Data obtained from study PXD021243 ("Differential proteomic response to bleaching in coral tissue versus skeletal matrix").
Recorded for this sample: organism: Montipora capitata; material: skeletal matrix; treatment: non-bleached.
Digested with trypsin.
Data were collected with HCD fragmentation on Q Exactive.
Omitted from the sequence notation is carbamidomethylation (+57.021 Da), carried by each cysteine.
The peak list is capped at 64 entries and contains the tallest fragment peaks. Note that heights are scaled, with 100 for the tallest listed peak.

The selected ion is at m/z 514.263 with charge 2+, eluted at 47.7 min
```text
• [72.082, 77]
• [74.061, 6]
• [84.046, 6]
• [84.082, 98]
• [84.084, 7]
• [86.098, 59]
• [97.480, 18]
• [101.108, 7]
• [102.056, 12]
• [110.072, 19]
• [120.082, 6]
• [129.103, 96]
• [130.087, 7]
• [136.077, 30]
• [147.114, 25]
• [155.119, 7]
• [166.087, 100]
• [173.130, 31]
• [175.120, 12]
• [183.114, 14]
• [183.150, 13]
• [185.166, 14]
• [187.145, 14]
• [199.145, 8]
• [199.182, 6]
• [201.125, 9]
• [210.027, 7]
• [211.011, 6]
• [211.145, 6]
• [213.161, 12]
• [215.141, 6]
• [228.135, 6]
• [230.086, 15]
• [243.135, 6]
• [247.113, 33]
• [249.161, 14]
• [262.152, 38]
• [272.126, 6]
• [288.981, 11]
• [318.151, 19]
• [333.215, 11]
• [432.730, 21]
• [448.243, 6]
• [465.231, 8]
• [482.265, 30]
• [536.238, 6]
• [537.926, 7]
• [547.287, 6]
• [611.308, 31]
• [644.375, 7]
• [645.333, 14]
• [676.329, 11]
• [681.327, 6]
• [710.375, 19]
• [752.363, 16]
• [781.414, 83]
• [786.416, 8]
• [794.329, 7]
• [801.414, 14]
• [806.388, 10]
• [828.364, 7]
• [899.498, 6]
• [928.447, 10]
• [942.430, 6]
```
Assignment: M[+15.9949]VAVYLCR, 60%; none of these, 40%
Assigned peaks: imm. V 72.082, imm. L/I 86.098, imm. Y 136.077, y1 175.120, b2-CH4SO 183.114, b2 247.113, b3 318.151, y3 448.243, prec-CH4SO++ 482.265, y4 611.308, y5 710.375, y6 781.414